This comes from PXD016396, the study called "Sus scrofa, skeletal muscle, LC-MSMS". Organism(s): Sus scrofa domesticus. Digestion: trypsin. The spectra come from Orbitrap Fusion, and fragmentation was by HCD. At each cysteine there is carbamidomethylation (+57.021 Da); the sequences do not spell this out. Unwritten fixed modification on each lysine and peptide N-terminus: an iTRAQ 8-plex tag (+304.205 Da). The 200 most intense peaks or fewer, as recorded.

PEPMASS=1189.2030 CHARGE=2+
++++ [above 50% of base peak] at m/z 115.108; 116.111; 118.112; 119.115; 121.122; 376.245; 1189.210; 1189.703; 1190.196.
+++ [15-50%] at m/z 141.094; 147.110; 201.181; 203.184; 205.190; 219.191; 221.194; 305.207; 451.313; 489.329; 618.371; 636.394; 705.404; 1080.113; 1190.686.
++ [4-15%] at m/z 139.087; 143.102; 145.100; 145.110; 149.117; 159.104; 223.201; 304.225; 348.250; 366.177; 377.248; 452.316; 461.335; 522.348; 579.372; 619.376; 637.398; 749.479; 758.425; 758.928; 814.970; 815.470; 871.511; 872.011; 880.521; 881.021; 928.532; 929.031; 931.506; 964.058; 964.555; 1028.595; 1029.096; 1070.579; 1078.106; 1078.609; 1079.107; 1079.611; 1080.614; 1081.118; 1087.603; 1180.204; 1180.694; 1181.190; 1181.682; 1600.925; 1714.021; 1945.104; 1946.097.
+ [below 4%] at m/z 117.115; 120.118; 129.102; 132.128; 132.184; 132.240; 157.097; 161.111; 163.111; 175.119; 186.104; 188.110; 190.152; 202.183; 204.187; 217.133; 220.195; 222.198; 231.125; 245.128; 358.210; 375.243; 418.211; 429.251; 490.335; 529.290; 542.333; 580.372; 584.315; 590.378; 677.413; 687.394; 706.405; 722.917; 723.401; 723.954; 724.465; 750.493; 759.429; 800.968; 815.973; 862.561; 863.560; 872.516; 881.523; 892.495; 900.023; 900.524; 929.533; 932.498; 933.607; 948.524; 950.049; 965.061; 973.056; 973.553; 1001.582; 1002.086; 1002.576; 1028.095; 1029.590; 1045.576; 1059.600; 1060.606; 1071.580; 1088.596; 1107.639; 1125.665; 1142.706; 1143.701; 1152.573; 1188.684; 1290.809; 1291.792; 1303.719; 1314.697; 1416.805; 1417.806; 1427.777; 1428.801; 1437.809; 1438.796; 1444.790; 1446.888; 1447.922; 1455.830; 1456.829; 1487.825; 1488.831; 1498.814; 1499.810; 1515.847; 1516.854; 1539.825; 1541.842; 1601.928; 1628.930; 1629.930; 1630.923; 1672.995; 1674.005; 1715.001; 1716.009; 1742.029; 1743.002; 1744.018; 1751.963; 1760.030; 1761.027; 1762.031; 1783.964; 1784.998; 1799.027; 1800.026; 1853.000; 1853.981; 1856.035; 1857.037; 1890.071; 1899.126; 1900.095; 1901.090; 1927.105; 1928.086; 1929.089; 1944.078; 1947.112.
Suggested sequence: ALESPERPFLAILGGAK
Reliability: very strong
Modified residues: only the fixed ones
Formula: C95[13C]14H181N27[15N]2O29
Explained intensity: 68%
Backbone bonds with an ion: 13 of 16
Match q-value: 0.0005
Neutral mass: 2376.391 Da
Stretches of unproven order: P5-E6, P8-L10
Fragment assignments: 1189.703 precursor++ M+1; 1189.210 precursor++; 119.115 reporter ion; 121.122 reporter ion; 1190.196 precursor++ M+2; 118.112 reporter ion; 116.111 reporter ion; 376.245 b1+; 115.108 reporter ion; 451.313 y1+; 618.371 b3+; 489.329 b2+; 636.394 y4+; 705.404 b4+; 758.425 b11++; 749.479 y5+; 814.970 b12++; 758.928 b11++ M+1; 579.372 y3+; 881.021 y14++ M+1; 1070.579 b7-NH3+; 1180.694 precursor-NH3++; 880.521 y14++; 1181.190 precursor-NH3++ M+1; 928.532 b15++; 929.031 b15++ M+1; 964.555 b16++ M+1; 619.376 b3+ M+1; 815.470 b12++ M+1; 377.248 b1+ M+1; 1087.603 b7+; 872.011 b13++ M+1; 522.348 y2+; 461.335 a2+; 931.506 b6+; 1181.682 precursor-NH3++ M+2; 348.250 a1+; 871.511 b13++; 964.058 b16++; 1180.204 precursor-H2O++; 452.316 y1+ M+1; 637.398 y4+ M+1; 1714.021 a13+; 1600.925 a12+; 590.378 a3+; 881.523 y14++ M+2; 1446.888 y11+; 120.118 reporter ion; 1088.596 b7+ M+1; 1760.030 y14+; 1672.995 y13+; 1290.809 y10+; 929.533 b15++ M+2; 1071.580 b7-NH3+ M+1; 706.405 b4+ M+1; 900.023 b14++; 490.335 b2+ M+1; 1743.002 y14-NH3+; 1601.928 a12+ M+1; 900.524 b14++ M+1; 429.251 int(PFLA); 687.394 b4-H2O+; 1761.027 y14+ M+1; 933.607 y7+; 1674.005 y13+ M+1; 862.561 y6+; 1628.930 b12+; 1742.029 b13+; 759.429 b11++ M+2; 1629.930 b12+ M+1; 872.516 b13++ M+2; 1856.035 b15+; 1927.105 b16+; 358.210 int(PFL); 815.973 b12++ M+2; 723.954 y11++; 677.413 a4+; 1416.805 a10+; 1516.854 b11+ M+1; 965.061 b16++ M+2; 1515.847 b11+; 1762.031 y14+ M+2; 117.115 reporter ion; 217.133 int(PF-CO); 722.917 b10++; 584.315 b8-NH3++; 245.128 int(PF); 1857.037 b15+ M+1; 1417.806 a10+ M+1; 1059.600 a7+; 580.372 y3+ M+1; 1800.026 b14+ M+1; 542.333 int(PFLAI); 1799.027 b14+; 1001.582 y16++; 1499.810 b11-NH3+ M+1; 1630.923 b12+ M+2; 1444.790 b10+; 1002.086 y16++ M+1; 1498.814 b11-NH3+; 1744.018 y14-NH3+ M+1; 863.560 y6+ M+1; 1427.777 b10-NH3+; 1060.606 a7+ M+1; 1314.697 b9-NH3+